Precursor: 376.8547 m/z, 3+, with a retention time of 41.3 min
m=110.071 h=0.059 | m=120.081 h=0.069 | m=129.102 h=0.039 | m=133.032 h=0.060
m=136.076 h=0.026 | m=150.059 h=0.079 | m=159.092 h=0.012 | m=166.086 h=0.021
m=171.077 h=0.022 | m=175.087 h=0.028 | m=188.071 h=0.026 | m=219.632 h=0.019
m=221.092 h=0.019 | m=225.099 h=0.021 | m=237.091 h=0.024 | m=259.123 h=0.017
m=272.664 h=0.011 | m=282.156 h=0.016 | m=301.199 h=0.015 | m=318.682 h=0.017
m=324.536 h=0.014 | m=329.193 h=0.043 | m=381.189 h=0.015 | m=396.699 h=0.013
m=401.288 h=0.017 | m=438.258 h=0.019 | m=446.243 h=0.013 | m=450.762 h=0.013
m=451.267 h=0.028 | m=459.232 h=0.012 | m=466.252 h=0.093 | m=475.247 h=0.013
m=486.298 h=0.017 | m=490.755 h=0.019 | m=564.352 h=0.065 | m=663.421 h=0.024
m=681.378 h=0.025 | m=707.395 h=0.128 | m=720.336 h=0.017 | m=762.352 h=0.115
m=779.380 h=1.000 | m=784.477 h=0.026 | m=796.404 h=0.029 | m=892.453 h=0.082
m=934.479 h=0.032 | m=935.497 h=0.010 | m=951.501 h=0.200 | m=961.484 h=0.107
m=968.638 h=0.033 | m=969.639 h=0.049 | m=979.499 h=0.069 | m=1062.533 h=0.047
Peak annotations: y_1 +M (150.059) | y_2 +S (237.091) | b_4++ (282.156) | b_6 +TD (779.380) | b_8 +IS (979.499) | b_6-NH3 (762.352) | b_6-H2O++ (381.189) | b_8-H2O (961.484) | a_8 (951.501) | imm. Y (136.076)
Putative peptide: RSYRTDISM
Probability correct: 99%
Competing matches: n/a
Elemental formula: C46H77N15O16S; Calculated mass: 1127.5393 Da; Precursor error: +2.6 ppm; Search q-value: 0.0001; From protein: Polymeric immunoglobulin receptor (PIGR, P01833); Location: 675-683; Observed mass: 1127.542 Da; Order not fixed by the main ion series: R1-R4, T5-D6
Likely interfering peptide: RTAHVILRY, charge 3, m/z 376.89; its peaks: b_3 (329.193) | y_3 (451.267) | b_4 (466.252) | y_4 (564.352) | y_5 (663.421)

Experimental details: The sample originates from Homo sapiens. The sample: material: primary tumor tissue (colon); clinical group: colorectal adenocarcinoma; extract: HLA class I peptides (W6/32 immunoprecipitation). Data were acquired on peptides that had not been treated with a protease. These spectra were measured on Orbitrap Ascend.